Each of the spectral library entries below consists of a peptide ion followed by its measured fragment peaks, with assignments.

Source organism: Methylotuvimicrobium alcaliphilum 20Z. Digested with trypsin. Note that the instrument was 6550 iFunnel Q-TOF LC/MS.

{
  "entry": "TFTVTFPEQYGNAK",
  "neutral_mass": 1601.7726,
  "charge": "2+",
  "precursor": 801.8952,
  "mz": [803.907, 906.440, 86.097, 221.128, 431.228, 804.849, 249.122, 1154.542, 1053.497, 272.170, 805.446, 143.102, 350.170, 1074.582, 680.347, 344.146, 532.272, 746.498, 246.155, 550.281, 242.150, 72.080, 332.161, 175.117, 334.165, 679.344, 697.360, 173.128, 120.081, 661.338, 88.038, 1254.616, 792.897, 433.210, 955.457, 961.447, 552.273, 420.218, 1033.485, 379.189, 781.865, 1354.656, 504.221, 848.352, 760.624, 389.215, 643.323, 570.311, 127.049, 284.163, 222.128, 691.293, 651.825, 599.260, 962.438, 74.060, 662.330, 146.091, 446.169, 579.812, 245.125, 582.278, 449.238, 603.296, 454.222, 677.825, 488.281, 1044.013, 688.861, 796.691, 794.393],
  "abundance": [100, 38, 26, 23, 22, 20, 19, 16, 13, 13, 13, 11, 11, 11, 11, 11, 10, 10, 9, 9, 8, 7, 7, 7, 7, 7, 7, 6, 6, 6, 6, 5, 5, 5, 5, 5, 5, 4, 4, 4, 4, 4, 4, 4, 4, 4, 4, 4, 4, 4, 4, 4, 4, 4, 4, 4, 4, 4, 4, 4, 3, 3, 3, 3, 3, 3, 3, 3, 3, 3, 3],
  "ann": ["", "y8", "", "a2", "b4-H2O", "", "b2", "y10", "y9", "", "", "", "b3", "", "y6", "", "b5-H2O", "", "", "b5", "", "imm V", "b3-H2O", "", "", "b6-H2O", "b6", "", "imm F", "", "", "", "parent-H2O++", "", "", "", "y5", "", "b9-H2O", "", "", "y12", "", "", "", "y4", "", "", "", "", "", "", "", "", "", "a1", "", "", "", "", "", "", "b4", "", "", "y12++", "", "", "", "", "b7"]
}
P(correct): 90%